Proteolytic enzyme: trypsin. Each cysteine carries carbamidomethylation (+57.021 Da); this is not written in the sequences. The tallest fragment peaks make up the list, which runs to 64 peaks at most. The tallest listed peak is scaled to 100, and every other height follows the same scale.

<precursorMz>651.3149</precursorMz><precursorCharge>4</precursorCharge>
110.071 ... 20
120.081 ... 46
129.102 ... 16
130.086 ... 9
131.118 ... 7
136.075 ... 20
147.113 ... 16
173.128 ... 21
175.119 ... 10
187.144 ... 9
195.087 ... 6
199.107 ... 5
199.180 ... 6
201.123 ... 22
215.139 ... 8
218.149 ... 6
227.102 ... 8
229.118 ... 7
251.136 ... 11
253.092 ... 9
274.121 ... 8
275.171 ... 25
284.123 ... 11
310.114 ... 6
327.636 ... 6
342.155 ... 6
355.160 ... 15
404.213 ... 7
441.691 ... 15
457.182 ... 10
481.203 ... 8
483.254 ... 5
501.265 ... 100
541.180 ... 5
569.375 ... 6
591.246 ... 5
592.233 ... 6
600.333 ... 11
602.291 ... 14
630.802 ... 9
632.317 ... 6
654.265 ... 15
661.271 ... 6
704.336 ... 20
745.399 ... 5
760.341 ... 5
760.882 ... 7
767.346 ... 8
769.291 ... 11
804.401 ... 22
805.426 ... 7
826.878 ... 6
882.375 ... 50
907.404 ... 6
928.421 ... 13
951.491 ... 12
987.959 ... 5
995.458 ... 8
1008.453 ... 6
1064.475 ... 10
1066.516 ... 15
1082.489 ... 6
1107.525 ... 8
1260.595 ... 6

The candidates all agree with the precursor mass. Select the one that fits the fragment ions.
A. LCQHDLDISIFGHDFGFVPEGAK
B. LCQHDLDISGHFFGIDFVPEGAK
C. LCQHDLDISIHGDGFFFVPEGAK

A
Matched ions (b and y): 24 for A, 18 for B and 19 for C.

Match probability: 0.99
Fragment ions:
501.265: y5
882.375: b7
120.081: F immonium
275.171: y3
804.401: y15++
201.123: y2-NH3
110.071: H immonium
704.336: y13++
129.102: y1-H2O
147.113: y1
441.691: b7++
1066.516: y10
654.265: b5
355.160: int PEGA
602.291: y11++
928.421: b16++
951.491: y9
251.136: y5++
600.333: y6
284.123: int PEG
457.182: int FGHD
1064.475: b9-H2O
253.092: int HD
130.086: y1-NH3
630.802: y12++
481.203: int HDLD
767.346: b6
995.458: b8
227.102: int PE
274.121: b2
404.213: y4
229.118: int DL
760.882: y14++
327.636: b5++
342.155: int FGH
1260.595: y12
310.114: int GHD
218.149: y2
1082.489: b9
195.087: int GH
483.254: y5-H2O
199.107: int PE-CO
541.180: int CQHD